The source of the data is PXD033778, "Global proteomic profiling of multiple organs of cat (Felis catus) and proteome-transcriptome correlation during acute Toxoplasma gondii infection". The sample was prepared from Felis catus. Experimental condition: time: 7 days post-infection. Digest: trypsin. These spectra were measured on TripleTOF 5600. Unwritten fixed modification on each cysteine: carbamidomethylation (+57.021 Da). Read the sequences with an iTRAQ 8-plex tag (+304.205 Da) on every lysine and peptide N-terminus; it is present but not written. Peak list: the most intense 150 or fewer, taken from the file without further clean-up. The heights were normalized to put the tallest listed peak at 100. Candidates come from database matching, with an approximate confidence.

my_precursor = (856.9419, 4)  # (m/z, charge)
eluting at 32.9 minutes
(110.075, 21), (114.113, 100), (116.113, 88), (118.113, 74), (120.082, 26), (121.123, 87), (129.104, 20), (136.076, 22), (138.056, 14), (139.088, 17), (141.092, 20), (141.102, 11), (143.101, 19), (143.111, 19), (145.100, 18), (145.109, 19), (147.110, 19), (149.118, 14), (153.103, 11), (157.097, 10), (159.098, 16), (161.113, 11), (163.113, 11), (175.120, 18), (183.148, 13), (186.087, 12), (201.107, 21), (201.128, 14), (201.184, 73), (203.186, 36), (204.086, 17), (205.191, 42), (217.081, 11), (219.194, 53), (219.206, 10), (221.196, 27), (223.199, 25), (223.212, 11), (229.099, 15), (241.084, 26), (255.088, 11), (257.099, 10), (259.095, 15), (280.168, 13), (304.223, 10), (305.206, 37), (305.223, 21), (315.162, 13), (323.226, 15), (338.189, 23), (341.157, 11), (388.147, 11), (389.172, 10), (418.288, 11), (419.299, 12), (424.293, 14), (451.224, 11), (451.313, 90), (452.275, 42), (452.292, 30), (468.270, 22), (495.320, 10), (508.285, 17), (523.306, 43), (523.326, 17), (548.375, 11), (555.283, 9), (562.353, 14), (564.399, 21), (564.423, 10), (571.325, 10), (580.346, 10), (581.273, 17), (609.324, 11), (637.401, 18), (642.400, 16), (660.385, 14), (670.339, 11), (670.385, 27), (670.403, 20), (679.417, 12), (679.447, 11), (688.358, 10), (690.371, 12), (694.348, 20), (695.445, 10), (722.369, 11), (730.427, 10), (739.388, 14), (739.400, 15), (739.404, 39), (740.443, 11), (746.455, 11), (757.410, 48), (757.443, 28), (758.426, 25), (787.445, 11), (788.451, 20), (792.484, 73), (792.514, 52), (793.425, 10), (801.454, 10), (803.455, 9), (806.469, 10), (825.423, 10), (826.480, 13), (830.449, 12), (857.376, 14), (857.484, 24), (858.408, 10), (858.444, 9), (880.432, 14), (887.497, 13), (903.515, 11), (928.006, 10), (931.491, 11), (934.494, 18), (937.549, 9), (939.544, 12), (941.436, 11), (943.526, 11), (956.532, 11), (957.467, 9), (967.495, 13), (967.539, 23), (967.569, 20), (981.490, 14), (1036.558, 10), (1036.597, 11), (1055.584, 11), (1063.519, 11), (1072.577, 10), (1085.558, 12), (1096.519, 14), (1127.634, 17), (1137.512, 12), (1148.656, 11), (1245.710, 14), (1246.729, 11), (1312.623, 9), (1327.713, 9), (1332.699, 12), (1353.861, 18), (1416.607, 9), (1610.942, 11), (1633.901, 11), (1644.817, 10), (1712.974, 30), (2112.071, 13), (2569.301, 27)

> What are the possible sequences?
FAFSPLSEEEEEDEQKEPMLK 99%

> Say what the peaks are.
451.313 → y1
564.399 → y2
695.445 → y3
792.484 → y4
1353.861 → y6
1610.942 → y8
928.006 → y10++
452.275 → b1
523.326 → b2
670.385 → b3
757.410 → b4
967.569 → b6
903.515 → y5-H2O
739.404 → b4-H2O
1036.558 → b7-H2O
424.293 → a1
495.320 → a2
642.400 → a3
114.113 → tag reporter
116.113 → tag reporter
118.113 → tag reporter
121.123 → tag reporter

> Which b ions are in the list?
b1, b2, b3, b4 and b6.

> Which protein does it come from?
Transmembrane protein 87A (TMEM87A, A0ABI7YX15), residues 474 to 494.